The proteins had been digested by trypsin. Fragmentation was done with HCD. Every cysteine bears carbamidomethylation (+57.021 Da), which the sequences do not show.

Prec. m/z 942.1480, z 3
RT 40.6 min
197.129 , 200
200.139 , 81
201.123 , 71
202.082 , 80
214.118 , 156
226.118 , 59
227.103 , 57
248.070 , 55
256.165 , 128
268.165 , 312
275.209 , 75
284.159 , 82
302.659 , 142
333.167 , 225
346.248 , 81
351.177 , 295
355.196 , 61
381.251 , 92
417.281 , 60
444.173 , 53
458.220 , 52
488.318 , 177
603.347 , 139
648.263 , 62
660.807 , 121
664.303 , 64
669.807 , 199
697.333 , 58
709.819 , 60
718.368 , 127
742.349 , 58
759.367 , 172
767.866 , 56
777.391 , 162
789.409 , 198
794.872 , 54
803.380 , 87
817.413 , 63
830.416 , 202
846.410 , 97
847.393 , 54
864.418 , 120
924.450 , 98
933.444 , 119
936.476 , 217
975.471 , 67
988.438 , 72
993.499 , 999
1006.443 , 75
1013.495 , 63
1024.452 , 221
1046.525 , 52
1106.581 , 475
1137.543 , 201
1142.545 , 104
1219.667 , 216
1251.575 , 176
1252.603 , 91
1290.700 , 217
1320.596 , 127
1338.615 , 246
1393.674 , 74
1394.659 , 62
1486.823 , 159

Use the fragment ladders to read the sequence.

The precursor ion (m/z 942.1480, charge 3+) has a neutral mass of 2823.422 Da.

y ions: C-terminus first, starting mass water plus a proton (19.018):
y2 275.209: +256.191 = a gap consistent with K + K
y3 346.248: +71.039 = A
y4 417.281: +71.033 = A
y5 488.318: +71.037 = A
y6 603.347: +115.029 = D
y7 718.368: +115.021 = D
y8 789.409: +71.041 = A
y9 936.476: +147.067 = F
y10 993.499: +57.023 = G
y11 1106.581: +113.082 = L/I
y12 1219.667: +113.086 = L/I
y13 1290.700: +71.033 = A
y15 1486.823: +196.123 = a gap, perhaps P + V
Subtracting the last y ion from MH+: 1337.61 = a gap, left open

b-ion ladder, read starting at the N-terminus, from a single proton (1.007):
b2 214.118: +213.111 = a gap, perhaps G + R, or N + V
b3 351.177: +137.059 = H
b ion 664.303: +313.126 = a gap, left open
b ion 777.391: +113.088 = L/I
b ion 864.418: +87.027 = S
b ion 1024.452: +160.034 = C(+57.02)
b ion 1137.543: +113.091 = L/I
b ion 1251.575: +114.032 = N
b ion 1338.615: +87.040 = S

Sequence with mass gaps: <gap 213.111>H<gap 313.126>LSCLNS<gap 196.123>ALLGFADDAAA<gap 256.191>. I and L are not distinguished.

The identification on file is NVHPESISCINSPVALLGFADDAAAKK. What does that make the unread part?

- NV: calculated 213.111, observed 213.111
- PES: calculated 313.127, observed 313.126
- PV: calculated 196.121, observed 196.123
- KK: calculated 256.190, observed 256.191
Total: 2823.423 Da calculated, 2823.422 Da from the precursor.

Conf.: 0.99
Peaks accounted for:
ion	m/z
y10	993.499
y11	1106.581
internal PVA	268.165
b3	351.177
b12	1338.615
b3-H2O	333.167
b9	1024.452
y9	936.476
y13	1290.700
y12	1219.667
b10	1137.543
internal PV	197.129
b12++	669.807
y8	789.409
y5	488.318
b11	1251.575
b7	777.391
y15	1486.823
b2	214.118
y6	603.347
y7	718.368
b12-H2O	1320.596
b12-H2O++	660.807
b8	864.418
b8-H2O	846.410
internal PVAL	381.251
b15++	803.380
internal SPV	284.159
y3	346.248
internal AK	200.139
internal NS	202.082
y2	275.209
b9-H2O	1006.443
internal SI	201.123
b6	664.303
internal SPVA	355.196
y4	417.281
b13-NH3++	709.819
internal PE	227.103
b14++	767.866
internal SC	248.070
b15-NH3++	794.872
b8-NH3	847.393